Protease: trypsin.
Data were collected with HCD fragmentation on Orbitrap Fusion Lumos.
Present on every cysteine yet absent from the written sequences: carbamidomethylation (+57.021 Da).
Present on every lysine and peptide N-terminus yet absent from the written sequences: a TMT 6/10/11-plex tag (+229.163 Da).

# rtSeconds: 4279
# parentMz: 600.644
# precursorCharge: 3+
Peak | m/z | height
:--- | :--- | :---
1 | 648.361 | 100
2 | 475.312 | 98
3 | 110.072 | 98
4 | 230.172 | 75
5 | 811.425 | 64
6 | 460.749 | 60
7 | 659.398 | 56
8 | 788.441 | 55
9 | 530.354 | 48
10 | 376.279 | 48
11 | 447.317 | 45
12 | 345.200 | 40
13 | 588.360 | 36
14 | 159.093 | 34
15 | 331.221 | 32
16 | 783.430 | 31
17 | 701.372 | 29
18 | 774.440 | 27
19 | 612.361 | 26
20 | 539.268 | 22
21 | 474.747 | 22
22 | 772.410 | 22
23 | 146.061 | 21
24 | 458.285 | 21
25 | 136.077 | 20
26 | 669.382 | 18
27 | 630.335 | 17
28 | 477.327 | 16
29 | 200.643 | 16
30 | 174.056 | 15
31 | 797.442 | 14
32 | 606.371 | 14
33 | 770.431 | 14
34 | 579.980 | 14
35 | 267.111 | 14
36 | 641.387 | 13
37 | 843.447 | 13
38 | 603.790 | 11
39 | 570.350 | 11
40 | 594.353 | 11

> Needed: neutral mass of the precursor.
The m/z less the proton mass (1.00728), all multiplied by 3, is 1798.910 Da.

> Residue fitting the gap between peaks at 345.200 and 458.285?
The observed gap, 113.085, agrees with the residue mass of leucine or isoleucine (L/I), 113.084.

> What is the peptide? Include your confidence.
DLW(+3.99)YHEEM(+15.99)AK - 90%

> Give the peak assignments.
mz,ion
110.072,H immonium
136.077,Y immonium
159.093,W immonium
230.172,intact tag
267.111,HE internal
345.200,b1
376.279,y1
447.317,y2
458.285,b2
474.747,b5^2+
530.354,y3-CH4SO
539.268,b6^2+
594.353,y3
603.790,b7^2+
648.361,b3
659.398,y4-CH4SO
783.430,a4
788.441,y5-CH4SO
811.425,b4